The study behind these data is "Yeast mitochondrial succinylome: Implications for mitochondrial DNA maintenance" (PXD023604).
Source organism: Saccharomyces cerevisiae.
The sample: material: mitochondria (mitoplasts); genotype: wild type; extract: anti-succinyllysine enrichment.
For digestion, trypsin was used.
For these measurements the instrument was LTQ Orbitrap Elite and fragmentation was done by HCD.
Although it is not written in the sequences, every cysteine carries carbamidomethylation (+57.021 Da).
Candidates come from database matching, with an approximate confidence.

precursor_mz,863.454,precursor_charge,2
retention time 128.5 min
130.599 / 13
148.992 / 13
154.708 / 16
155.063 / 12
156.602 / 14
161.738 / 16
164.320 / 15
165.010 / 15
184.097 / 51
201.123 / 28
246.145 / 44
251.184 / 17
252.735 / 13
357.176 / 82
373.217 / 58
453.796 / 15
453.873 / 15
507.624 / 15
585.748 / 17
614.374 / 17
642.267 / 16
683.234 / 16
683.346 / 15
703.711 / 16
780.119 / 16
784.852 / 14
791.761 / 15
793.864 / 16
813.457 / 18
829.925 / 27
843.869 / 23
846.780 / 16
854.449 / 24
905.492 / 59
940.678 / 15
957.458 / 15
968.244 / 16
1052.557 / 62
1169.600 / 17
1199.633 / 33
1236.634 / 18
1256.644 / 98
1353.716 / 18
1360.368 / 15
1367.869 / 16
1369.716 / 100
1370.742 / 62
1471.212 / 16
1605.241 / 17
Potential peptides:
* K(succ)QLGFFGSFAGLPTR (0.90)
Mods: succinylation on K1; Molecular formula: C81H120N20O22; Matched intensity: 43%; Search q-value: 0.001; Source protein: Mitochondrial phosphate carrier protein (MIR1, P23641); Protein positions: 262-276; Species: Saccharomyces cerevisiae; Precursor neutral mass: 1724.893 Da; Specificity: one end was not made by the enzyme; Order not shown by the fragments: K1-Q2, G7-F9, A10-L12, P13-R15
What each peak is: 373.217 is y3; 614.374 is y6; 905.492 is y9; 1052.557 is y10; 1199.633 is y11; 1256.644 is y12; 1369.716 is y13; 357.176 is b2; 201.123 is a1; 854.449 is parent-H2O^2+